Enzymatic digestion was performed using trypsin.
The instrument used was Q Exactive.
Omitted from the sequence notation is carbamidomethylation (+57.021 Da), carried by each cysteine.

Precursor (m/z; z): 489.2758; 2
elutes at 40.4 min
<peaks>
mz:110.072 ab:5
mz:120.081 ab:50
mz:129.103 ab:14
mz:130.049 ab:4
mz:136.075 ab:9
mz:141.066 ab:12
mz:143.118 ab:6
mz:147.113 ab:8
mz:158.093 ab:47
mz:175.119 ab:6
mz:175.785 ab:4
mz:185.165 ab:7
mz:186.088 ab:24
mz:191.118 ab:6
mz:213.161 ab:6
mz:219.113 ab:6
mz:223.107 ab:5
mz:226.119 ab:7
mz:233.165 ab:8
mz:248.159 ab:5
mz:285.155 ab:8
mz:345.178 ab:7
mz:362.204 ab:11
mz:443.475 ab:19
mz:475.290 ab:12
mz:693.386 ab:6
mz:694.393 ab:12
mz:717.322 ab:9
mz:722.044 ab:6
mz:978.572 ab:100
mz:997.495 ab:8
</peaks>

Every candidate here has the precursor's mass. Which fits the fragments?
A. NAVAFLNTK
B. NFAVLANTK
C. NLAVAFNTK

A; NAVAFLNTK.

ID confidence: 0.99
Peaks accounted for: y_1+ (147.113) | y_2+ (248.159) | y_3+ (362.204) | y_4+ (475.290) | y_6+ (693.386) | b_2+ (186.088) | b_3+ (285.155) | y_1-H2O+ (129.103) | y_3-NH3+ (345.178) | a_2+ (158.093) | internal AF-CO (191.118) | internal AF (219.113) | F immonium (120.081)